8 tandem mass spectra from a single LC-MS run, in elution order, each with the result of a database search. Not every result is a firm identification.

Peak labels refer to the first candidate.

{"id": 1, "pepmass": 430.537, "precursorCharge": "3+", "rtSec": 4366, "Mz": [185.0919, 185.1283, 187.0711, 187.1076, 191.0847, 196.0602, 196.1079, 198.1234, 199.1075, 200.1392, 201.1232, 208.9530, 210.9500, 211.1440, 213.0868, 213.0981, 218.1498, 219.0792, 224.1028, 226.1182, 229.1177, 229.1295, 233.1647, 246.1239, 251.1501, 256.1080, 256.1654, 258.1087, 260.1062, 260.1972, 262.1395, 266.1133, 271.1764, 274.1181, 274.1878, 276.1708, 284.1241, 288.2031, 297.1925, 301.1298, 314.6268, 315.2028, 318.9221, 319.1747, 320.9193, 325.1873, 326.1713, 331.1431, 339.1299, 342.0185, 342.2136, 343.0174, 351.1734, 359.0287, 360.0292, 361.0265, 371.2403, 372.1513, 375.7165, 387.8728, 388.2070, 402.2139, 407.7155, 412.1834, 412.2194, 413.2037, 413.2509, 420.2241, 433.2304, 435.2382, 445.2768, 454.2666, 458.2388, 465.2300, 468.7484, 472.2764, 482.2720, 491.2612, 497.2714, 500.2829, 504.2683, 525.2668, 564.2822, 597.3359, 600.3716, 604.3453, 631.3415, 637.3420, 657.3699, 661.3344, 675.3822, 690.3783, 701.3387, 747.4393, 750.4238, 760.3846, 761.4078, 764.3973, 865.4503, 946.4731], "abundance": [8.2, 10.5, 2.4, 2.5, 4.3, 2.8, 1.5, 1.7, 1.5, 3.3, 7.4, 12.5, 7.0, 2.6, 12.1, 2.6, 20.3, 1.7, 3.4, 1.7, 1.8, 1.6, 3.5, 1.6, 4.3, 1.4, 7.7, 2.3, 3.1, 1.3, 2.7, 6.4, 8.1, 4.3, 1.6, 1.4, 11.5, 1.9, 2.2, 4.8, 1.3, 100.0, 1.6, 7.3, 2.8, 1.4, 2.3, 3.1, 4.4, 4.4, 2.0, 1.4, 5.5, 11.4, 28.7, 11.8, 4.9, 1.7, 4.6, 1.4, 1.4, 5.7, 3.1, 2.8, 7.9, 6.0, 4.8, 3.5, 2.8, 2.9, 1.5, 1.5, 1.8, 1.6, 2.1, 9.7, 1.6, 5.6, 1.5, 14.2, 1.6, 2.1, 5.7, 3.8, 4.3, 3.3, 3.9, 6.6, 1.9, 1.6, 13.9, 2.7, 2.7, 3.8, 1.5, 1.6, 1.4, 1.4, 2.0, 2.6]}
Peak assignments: 191.0847 (a2); 219.0792 (b2); 226.1182 (b3-64); 319.1747 (y5-64^2+); 351.1734 (y5^2+); 371.2403 (y3-64); 375.7165 (y6-64^2+); 407.7155 (y6^2+); 412.1834 (b5-64); 433.2304 (y7-64^2+); 435.2382 (y3); 465.2300 (y7^2+); 500.2829 (y4-64); 525.2668 (b6-64); 564.2822 (y4); 637.3420 (y5-64); 701.3387 (y5); 750.4238 (y6-64); 865.4503 (y7-64)
Proposed peptides:
* M[Oxidation]AAADLHELM[Oxidation]R (fairly confident, 90%)
Mods: oxidation on M1 and oxidation on M10
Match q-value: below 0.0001
Protein: Adenylylsulfate reductase, alpha subunit (apsA, Q8KE27)
Precursor neutral mass: 1288.589 Da

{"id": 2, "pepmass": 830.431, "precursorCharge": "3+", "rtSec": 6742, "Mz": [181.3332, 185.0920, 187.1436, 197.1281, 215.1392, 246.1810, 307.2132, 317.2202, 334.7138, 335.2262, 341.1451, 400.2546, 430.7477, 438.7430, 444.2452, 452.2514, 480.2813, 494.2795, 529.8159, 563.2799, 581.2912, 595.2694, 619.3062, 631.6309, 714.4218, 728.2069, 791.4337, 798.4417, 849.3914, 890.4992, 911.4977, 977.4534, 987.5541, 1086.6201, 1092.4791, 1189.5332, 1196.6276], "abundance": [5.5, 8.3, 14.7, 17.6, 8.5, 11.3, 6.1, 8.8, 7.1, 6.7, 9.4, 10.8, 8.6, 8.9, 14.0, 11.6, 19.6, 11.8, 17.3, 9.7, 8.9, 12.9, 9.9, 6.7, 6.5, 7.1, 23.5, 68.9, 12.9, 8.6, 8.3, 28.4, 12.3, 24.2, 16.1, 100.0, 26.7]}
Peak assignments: 187.1436 (a2); 197.1281 (b2-18); 215.1392 (b2); 341.1451 (internal PDQ); 452.2514 (internal PPEK); 494.2795 (b9-18^2+); 581.2912 (internal PPEKE); 595.2694 (y10^2+); 619.3062 (y5); 849.3914 (y7); 977.4534 (y8); 987.5541 (b9-18); 1092.4791 (y9); 1189.5332 (y10)
Proposed peptides:
* TLPPEKEPLPVVPDQTESEIDR (fairly confident, 90%)
Mods: none
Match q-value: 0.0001
Protein: Zinc metalloendopeptidase (CT0558, Q8KEX4)
Precursor neutral mass: 2488.271 Da

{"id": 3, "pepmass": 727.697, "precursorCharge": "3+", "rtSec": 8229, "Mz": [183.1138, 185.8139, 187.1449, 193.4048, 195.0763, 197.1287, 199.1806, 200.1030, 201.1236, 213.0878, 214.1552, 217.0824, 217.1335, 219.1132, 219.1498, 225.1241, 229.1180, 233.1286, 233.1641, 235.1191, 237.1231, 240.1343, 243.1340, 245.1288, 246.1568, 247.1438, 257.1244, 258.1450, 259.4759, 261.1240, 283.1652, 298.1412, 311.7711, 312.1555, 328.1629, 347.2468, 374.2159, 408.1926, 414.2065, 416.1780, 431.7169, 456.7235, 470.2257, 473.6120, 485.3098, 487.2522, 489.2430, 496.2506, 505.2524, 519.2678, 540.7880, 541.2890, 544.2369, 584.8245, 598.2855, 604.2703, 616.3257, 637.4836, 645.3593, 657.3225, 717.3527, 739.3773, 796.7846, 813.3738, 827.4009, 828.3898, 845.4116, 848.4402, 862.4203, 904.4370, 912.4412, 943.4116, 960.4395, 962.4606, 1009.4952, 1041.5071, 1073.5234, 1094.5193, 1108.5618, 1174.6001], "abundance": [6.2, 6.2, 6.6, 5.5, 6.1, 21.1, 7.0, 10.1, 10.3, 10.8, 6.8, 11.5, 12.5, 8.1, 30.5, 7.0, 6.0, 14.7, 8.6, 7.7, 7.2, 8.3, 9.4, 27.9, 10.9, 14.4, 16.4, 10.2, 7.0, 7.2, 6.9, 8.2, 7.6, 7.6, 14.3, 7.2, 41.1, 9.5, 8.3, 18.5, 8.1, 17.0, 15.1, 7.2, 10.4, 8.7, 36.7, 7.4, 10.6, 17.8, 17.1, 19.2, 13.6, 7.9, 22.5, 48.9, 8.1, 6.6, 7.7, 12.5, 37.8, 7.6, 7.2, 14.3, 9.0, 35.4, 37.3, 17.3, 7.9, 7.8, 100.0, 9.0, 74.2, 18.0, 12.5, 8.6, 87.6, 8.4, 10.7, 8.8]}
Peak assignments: 197.1287 (internal PV); 200.1030 (internal QA); 201.1236 (internal LD-28); 219.1498 (a2); 229.1180 (internal LD); 235.1191 (internal PH); 246.1568 (y2); 247.1438 (b2); 374.2159 (y3); 414.2065 (y7-18^2+); 456.7235 (b8^2+); 489.2430 (y4); 496.2506 (b9-18^2+); 505.2524 (b9^2+); 519.2678 (internal PHLGN); 604.2703 (y5); 717.3527 (y6); 827.4009 (y7-18); 828.3898 (y7-17); 845.4116 (y7); 848.4402 (b8-64); 904.4370 (b16^2+); 912.4412 (b8); 943.4116 (y8-17); 960.4395 (y8); 1009.4952 (b9); 1041.5071 (y18^2+); 1073.5234 (y9); 1108.5618 (b10)
Proposed peptides:
* VFM[Oxidation]PHLGNPVLDQLDDQAR (confident, 99%)
Mods: oxidation on M3
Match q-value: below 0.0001
Protein: Hydrogenase expression/formation protein HypE (hypE, Q8KBJ5)
Precursor neutral mass: 2180.069 Da

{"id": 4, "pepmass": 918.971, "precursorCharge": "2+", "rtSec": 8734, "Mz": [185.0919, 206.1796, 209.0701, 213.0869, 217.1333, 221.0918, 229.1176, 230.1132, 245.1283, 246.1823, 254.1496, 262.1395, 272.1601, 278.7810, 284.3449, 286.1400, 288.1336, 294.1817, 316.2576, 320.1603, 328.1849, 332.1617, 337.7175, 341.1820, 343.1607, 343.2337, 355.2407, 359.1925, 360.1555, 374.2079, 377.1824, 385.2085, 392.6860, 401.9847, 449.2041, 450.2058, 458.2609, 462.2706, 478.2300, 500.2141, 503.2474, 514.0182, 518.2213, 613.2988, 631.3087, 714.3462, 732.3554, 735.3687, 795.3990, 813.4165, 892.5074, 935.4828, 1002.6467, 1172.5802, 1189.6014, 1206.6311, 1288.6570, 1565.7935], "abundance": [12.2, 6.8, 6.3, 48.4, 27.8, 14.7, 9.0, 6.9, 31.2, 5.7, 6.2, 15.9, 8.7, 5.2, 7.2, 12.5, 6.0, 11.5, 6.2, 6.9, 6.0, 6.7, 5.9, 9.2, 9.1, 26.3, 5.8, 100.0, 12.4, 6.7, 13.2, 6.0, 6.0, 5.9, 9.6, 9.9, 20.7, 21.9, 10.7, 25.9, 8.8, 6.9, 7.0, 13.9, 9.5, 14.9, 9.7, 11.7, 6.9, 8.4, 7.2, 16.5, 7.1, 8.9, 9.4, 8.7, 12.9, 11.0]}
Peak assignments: 254.1496 (b3-18); 262.1395 (y2); 272.1601 (b3); 341.1820 (y3-18); 359.1925 (y3); 360.1555 (internal PDF); 377.1824 (internal VNY); 458.2609 (y4); 478.2300 (internal TVNY); 518.2213 (internal PDFGT); 613.2988 (b6-18); 631.3087 (b6); 735.3687 (y6); 935.4828 (y8); 1189.6014 (y11-17); 1206.6311 (y11); 1565.7935 (y14)
Proposed peptides:
* TGLPDFGTITVNYVPDK (fairly confident, 90%)
Mods: none
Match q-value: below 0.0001
Protein: NADPH-dependent 7-cyano-7-deazaguanine reductase (queF, Q9F719)
Precursor neutral mass: 1835.927 Da

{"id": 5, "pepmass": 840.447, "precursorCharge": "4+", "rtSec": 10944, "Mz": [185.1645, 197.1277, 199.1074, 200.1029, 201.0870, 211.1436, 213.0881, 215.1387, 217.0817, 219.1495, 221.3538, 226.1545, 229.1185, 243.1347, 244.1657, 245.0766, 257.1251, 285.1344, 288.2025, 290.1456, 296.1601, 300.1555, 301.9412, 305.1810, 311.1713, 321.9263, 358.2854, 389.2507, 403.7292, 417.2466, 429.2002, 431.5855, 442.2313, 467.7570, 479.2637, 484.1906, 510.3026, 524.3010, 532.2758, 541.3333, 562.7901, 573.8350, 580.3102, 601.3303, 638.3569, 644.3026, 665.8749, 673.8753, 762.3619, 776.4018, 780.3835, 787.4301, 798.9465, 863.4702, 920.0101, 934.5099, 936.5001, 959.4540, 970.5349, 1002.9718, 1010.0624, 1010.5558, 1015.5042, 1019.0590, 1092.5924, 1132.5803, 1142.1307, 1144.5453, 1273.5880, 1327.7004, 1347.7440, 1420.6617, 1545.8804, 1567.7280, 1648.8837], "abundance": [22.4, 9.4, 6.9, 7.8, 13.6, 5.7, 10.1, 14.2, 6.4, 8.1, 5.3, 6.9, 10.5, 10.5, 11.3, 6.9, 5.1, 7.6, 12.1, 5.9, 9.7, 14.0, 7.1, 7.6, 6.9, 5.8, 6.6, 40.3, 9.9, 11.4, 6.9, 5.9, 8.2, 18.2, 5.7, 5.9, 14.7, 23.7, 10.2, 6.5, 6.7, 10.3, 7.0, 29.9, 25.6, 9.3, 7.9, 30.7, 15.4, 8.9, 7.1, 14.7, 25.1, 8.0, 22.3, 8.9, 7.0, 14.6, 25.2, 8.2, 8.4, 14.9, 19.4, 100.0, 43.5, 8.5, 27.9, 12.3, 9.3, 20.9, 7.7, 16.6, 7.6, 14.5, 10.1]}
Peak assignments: 197.1277 (internal PV); 199.1074 (internal PT); 200.1029 (internal AQ); 213.0881 (internal PD); 215.1387 (a2); 229.1185 (internal LD); 243.1347 (b2); 296.1601 (b3-18); 389.2507 (y3); 442.2313 (b4); 601.3303 (y5); 644.3026 (b6-18); 787.4301 (y7); 798.9465 (y14^2+); 863.4702 (y15^2+); 920.0101 (y16^2+); 959.4540 (b9-18); 970.5349 (y17^2+); 1010.0624 (y18-18^2+); 1010.5558 (y18-17^2+); 1019.0590 (y18^2+); 1092.5924 (y19^2+); 1142.1307 (y20^2+); 1327.7004 (y12)
Proposed peptides:
* ELAQYGLDSVVFPTIEIRPVTGWSVPDLTR (fairly confident, 90%)
Mods: none
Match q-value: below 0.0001
Protein: Uroporphyrinogen-III synthase (hemD, Q8KCJ3)
Precursor neutral mass: 3357.759 Da

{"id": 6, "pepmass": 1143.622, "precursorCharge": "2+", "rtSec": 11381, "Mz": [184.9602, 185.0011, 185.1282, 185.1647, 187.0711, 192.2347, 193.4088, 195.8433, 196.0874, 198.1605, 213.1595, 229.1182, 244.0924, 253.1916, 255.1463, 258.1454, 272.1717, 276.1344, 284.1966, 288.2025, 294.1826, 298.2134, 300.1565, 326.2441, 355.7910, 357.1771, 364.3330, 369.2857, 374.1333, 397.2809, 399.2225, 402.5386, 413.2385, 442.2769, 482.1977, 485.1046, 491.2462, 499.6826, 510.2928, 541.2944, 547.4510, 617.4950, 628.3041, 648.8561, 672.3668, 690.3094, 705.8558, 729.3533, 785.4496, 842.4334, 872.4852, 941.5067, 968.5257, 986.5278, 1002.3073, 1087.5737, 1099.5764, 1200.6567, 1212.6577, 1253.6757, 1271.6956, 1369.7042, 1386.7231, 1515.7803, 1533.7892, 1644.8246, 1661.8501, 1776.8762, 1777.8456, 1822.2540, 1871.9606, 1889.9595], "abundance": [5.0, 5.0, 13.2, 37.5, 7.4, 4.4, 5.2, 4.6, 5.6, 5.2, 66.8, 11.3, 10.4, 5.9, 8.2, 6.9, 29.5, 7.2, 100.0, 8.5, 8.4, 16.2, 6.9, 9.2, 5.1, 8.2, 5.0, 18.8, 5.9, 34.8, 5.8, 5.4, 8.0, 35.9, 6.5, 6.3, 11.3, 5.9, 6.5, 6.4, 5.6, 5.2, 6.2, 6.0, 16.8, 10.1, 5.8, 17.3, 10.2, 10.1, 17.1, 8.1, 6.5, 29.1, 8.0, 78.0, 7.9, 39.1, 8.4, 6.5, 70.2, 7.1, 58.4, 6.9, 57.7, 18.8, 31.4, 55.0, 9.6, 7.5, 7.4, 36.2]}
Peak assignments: 185.1282 (internal AI); 185.1647 (a2); 187.0711 (internal DA); 213.1595 (b2); 229.1182 (internal LD); 244.0924 (internal DQ); 255.1463 (y2-17); 272.1717 (y2); 276.1344 (internal QF); 284.1966 (b3); 298.2134 (internal AIL); 300.1565 (internal DAL); 357.1771 (internal LDQ); 369.2857 (a4); 397.2809 (b4); 413.2385 (internal AILD); 442.2769 (y4); 672.3668 (y6); 785.4496 (y7); 872.4852 (y8); 986.5278 (y9); 1087.5737 (y10); 1200.6567 (y11); 1253.6757 (y12-18); 1271.6956 (y12); 1369.7042 (y13-17); 1386.7231 (y13); 1515.7803 (y14-18); 1533.7892 (y14); 1644.8246 (y15-17); 1661.8501 (y15); 1776.8762 (y16); 1871.9606 (y17-18); 1889.9595 (y17)
Proposed peptides:
* IVAILDQFDALTNSLTEGLPR (confident, 99%)
Mods: none
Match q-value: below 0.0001
Protein: Type I restriction system specificity protein (hsdS-2, Q8KBA9)
Precursor neutral mass: 2285.229 Da

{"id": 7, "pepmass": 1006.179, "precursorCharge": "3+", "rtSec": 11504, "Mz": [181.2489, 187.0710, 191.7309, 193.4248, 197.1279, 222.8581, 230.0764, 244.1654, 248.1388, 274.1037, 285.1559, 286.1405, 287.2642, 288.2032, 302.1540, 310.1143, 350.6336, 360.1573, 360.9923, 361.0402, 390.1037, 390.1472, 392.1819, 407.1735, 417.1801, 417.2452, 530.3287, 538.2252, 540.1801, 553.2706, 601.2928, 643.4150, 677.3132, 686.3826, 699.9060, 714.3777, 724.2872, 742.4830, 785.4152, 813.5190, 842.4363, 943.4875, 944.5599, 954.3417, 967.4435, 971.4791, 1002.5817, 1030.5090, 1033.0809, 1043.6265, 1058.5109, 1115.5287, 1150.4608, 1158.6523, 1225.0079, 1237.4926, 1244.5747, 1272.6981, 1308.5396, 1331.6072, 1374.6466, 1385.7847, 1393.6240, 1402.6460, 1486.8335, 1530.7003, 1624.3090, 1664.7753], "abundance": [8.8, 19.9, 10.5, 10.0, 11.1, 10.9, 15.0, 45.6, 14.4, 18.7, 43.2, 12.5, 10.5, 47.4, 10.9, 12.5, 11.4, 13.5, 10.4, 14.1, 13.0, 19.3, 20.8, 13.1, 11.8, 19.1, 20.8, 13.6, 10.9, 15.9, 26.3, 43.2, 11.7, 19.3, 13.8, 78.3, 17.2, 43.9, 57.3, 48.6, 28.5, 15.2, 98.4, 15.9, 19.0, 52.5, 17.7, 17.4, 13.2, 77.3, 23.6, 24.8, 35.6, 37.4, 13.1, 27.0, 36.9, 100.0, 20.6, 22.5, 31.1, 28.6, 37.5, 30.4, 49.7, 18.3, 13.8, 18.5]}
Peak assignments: 187.0710 (internal GE); 230.0764 (internal ND); 274.1037 (internal GES); 288.2032 (y2); 302.1540 (internal VMA); 417.1801 (internal DVMA); 417.2452 (y3); 530.3287 (y4); 601.2928 (b5); 643.4150 (y5); 686.3826 (a6); 714.3777 (b6); 742.4830 (y6); 785.4152 (b7); 813.5190 (y7); 842.4363 (b8); 943.4875 (a9); 944.5599 (y8); 971.4791 (b9); 1030.5090 (a10); 1043.6265 (y9); 1058.5109 (b10); 1115.5287 (b11); 1158.6523 (y10); 1244.5747 (b12); 1272.6981 (y11); 1331.6072 (b13); 1374.6466 (a14); 1385.7847 (y12); 1402.6460 (b14); 1486.8335 (y13); 1530.7003 (b15)
Proposed peptides:
* SRDELLAGESGESAQTLNDVMAVLLELR (confident, 99%)
Mods: none
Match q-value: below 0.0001
Protein: Cysteine--tRNA ligase (cysS, Q8KAK2)
Precursor neutral mass: 3015.515 Da
Probably co-isolated: GVQFMLDAVIDYLASPVDDGEVEGHDPK (3+), giving 244.1654 (y2); 285.1559 (b3); 553.2706 (y5); 967.4435 (y9); 1393.6240 (y13); 1664.7753 (y16)

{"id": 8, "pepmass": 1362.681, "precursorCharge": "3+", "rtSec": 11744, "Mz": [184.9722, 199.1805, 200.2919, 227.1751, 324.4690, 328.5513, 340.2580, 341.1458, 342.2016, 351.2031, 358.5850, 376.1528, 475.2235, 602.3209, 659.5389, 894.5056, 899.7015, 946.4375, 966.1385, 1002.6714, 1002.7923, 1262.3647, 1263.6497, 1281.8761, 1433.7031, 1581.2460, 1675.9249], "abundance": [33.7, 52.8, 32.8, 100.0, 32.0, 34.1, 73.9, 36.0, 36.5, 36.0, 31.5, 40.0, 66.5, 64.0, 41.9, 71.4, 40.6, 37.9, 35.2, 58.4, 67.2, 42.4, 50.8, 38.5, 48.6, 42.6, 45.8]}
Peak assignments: 199.1805 (a2); 227.1751 (b2); 340.2580 (b3); 341.1458 (internal PEN); 342.2016 (internal ILD); 351.2031 (y3); 376.1528 (internal LDM[Oxidation]); 475.2235 (internal LDM[Oxidation]V); 894.5056 (y8)
Proposed peptides:
* LLILDM[Oxidation]VIDDPENPNFDYLSHYILGAGM[Oxidation]PFSVLGFK (tentative, 60%)
Precursor neutral mass: 4085.021 Da

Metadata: The sample is from Chlorobaculum tepidum TLS. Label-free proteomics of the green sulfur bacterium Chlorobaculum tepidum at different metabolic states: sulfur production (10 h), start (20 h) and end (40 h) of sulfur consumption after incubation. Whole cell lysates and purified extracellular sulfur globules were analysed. Experimental condition: material: whole cell lysate; time: 40 hours post incubation. enzyme=trypsin. Fragmented by HCD.